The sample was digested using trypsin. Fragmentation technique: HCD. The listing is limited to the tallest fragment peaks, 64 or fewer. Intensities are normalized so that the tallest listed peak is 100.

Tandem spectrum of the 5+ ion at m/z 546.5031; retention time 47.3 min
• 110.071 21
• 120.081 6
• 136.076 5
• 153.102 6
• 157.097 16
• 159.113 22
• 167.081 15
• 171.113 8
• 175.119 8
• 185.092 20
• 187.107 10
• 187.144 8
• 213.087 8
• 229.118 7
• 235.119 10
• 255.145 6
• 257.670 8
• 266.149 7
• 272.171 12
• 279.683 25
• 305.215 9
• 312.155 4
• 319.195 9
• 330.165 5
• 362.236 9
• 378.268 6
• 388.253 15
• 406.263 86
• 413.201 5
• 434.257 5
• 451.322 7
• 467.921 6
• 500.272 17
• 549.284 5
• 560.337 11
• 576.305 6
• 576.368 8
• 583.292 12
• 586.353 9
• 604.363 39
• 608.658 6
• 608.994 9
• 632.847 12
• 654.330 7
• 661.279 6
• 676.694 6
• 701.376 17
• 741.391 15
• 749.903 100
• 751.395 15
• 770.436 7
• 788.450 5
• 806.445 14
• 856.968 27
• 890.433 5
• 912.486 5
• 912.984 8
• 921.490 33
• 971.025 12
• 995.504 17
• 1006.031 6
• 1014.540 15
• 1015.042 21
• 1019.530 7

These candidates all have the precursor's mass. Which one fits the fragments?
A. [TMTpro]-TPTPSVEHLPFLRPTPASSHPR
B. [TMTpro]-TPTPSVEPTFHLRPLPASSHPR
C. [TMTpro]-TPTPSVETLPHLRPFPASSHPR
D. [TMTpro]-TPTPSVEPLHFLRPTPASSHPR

The answer is C. Compare the matched b and y ions: 13 for A, 15 for B, 20 for C and 13 for D.

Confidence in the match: 99%
Explained peaks: 175.119 = y1+, 272.171 = y2+, 583.292 = y5+, 654.330 = y6+, 995.504 = y9+, 576.305 = y10++, 632.847 = y11++, 701.376 = y12++, 467.921 = y12+++, 749.903 = y13++, 500.272 = y13+++, 806.445 = y14++, 856.968 = y15++, 921.490 = y16++, 971.025 = y17++, 1014.540 = y18++, 676.694 = y18+++, 406.263 = b1+, 604.363 = b3+, 788.450 = b5+, 255.145 = y2-NH3+, 741.391 = y13-NH3++, 912.486 = y16-H2O++, 912.984 = y16-NH3++, 1006.031 = y18-NH3++, 586.353 = b3-H2O+, 770.436 = b5-H2O+, 378.268 = a1+, 576.368 = a3+, 157.097 = internal PS-CO, 159.113 = internal SV-CO, 167.081 = internal PS-H2O, 185.092 = internal PS, 187.107 = internal SV, 229.118 = internal VE, 235.119 = internal PH, 312.155 = internal VET-H2O, 330.165 = internal VET, 413.201 = internal PSVE, 110.071 = immonium H, 120.081 = immonium F, 305.215 = intact tag, 1015.042 = y18++ 13C